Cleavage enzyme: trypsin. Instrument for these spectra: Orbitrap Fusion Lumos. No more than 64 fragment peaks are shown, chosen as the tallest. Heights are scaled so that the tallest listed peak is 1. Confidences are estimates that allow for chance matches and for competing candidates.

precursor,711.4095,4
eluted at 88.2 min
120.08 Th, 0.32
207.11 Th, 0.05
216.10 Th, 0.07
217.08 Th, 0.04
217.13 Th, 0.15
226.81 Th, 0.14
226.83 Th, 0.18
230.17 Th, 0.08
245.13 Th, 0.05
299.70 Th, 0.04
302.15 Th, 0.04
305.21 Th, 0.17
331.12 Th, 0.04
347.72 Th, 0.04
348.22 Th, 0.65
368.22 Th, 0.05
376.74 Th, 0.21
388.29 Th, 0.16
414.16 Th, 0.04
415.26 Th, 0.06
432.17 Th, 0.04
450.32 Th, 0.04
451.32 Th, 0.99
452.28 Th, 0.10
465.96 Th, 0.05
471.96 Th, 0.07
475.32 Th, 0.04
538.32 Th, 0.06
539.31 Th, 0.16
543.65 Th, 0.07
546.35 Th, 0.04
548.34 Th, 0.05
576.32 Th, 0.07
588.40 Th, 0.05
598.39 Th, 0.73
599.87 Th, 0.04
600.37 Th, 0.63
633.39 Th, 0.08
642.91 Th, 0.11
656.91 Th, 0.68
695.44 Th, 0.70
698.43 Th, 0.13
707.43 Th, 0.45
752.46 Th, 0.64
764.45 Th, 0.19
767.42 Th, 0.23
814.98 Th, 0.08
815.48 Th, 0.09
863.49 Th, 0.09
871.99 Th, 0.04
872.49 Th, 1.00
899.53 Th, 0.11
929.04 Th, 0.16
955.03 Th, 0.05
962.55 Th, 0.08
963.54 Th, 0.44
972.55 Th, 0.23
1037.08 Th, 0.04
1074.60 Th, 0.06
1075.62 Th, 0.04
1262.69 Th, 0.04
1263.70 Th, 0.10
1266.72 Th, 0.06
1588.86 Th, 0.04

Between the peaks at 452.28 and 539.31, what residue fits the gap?
Taking the difference yields 87.03, in agreement with serine (S), residue mass 87.03.

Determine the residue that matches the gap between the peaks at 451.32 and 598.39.
The gap is 147.07, which matches phenylalanine (F), residue mass 147.07.

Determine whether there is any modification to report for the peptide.
Affirmative: a TMTpro tag on the N-terminus, a TMTpro tag on K5 and a TMTpro tag on K17.

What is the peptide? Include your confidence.
[TMTpro]-FSIDK[TMTpro]LTNTDLSFGPFK[TMTpro] (0.99)

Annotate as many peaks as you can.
{"451.32": "y1", "598.39": "y2", "299.70": "y2++", "695.44": "y3", "348.22": "y3++", "752.46": "y4", "376.74": "y4++", "899.53": "y5", "452.28": "b1", "539.31": "b2", "767.42": "b4", "600.37": "b5++", "656.91": "b6++", "707.43": "b7++", "764.45": "b8++", "814.98": "b9++", "872.49": "b10++", "929.04": "b11++", "972.55": "b12++", "1074.60": "b14++", "368.22": "y4-NH3++", "698.43": "b7-H2O++", "863.49": "b10-H2O++", "963.54": "b12-H2O++", "1037.08": "b13-H2O++", "216.10": "int(TN)", "217.08": "int(TD)", "217.13": "int(PF-CO)", "245.13": "int(PF)", "302.15": "int(FGP)", "331.12": "int(NTD)", "432.17": "int(TNTD)", "548.34": "int(DK[TMTpro])", "120.08": "imm(F)", "305.21": "tag ion", "815.48": "b9++ isotope"}

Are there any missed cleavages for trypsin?
Yes, 1; the enzyme did not cut after K5.

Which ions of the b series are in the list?
b1, b2, b4, b5, b6, b7, b8, b9, b10, b11, b12 and b14.

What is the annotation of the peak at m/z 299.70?
m/z 299.70 represents y2++, namely the last 2 residues (FK), charge 2+.

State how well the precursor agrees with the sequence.
The theoretical value, m/z 711.4097, yields a relative error of -0.3 ppm.